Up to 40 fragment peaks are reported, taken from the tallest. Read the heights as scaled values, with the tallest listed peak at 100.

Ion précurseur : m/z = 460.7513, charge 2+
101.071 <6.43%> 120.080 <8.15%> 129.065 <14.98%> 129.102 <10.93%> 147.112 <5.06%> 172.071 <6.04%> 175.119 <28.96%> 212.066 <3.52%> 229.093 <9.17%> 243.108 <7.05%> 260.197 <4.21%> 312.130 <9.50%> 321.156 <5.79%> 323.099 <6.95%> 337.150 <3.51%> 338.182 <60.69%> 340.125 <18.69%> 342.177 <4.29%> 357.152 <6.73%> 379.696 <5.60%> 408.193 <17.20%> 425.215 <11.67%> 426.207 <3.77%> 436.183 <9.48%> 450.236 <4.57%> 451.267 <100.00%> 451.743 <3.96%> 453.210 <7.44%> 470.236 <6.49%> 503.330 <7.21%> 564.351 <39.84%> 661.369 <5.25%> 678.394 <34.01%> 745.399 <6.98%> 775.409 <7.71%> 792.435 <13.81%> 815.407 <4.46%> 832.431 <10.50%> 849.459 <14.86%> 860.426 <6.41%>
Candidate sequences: {"AGNNLLYR": "99%"}
Mods: none | Formula: C40H65N13O12 | Intensity explained: 76% | Bond coverage: 7 of 7 | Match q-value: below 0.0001
Matched peaks: a2 (101.07), b2 (129.07), int(GN) (172.07), y1 (175.12), int(NN) (229.09), b3 (243.11), y2-NH3 (321.16), y2 (338.18), b4-NH3 (340.13), int(NNL) (342.18), b4 (357.15), y3 (451.27), prec-H2O^2 (451.74), b5-NH3 (453.21), b5 (470.24), y4 (564.35), y5-NH3 (661.37), y5 (678.39), y6-NH3 (775.41), y6 (792.44), y7-NH3 (832.43), y7 (849.46)

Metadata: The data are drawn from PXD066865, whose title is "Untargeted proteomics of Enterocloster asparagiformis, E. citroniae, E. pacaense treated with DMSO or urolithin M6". Experimental condition: material: cell lysate; treatment: vehicle (DMSO); time: 4 h. Enzyme: trypsin. Acquisition instrument: Orbitrap Fusion.